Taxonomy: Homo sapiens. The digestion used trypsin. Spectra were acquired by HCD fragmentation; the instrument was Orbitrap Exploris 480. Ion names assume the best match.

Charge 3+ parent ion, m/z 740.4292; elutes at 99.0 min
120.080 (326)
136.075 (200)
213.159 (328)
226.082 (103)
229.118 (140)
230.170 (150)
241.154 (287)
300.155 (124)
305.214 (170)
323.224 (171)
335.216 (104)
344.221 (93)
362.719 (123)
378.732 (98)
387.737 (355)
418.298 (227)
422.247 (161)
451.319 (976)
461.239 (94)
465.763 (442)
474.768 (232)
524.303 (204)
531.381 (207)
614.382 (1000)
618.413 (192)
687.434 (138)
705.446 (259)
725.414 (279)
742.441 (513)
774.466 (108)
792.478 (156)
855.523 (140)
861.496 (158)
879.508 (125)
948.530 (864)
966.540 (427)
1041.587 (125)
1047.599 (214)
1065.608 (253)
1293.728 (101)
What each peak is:
- 136.075: immonium Y
- 213.159: int VI
- 229.118: int ID
- 300.155: int IDA
- 305.214: whole tag
- 418.298: b1
- 451.319: y1
- 531.381: b2
- 614.382: y2
- 618.413: b3
- 687.434: b4-H2O
- 705.446: b4
- 725.414: y3-NH3
- 742.441: y3
- 774.466: b5-H2O
- 792.478: b5
- 855.523: y4
- 861.496: b6-H2O
- 879.508: b6
- 948.530: b7-H2O
- 966.540: b7
- 1041.587: y6
- 1047.599: b8-H2O
- 1065.608: b8
- 1293.728: b10
Best match: (+304.21)-LLSSSSSVIDALQYK(+304.21), 0.99
Precursor error: -2.2 ppm
Matched intensity: 72%
From protein: Apolipoprotein B-100 (APOB, P04114)
Specificity: one end was not made by the enzyme
Order not shown by the fragments: none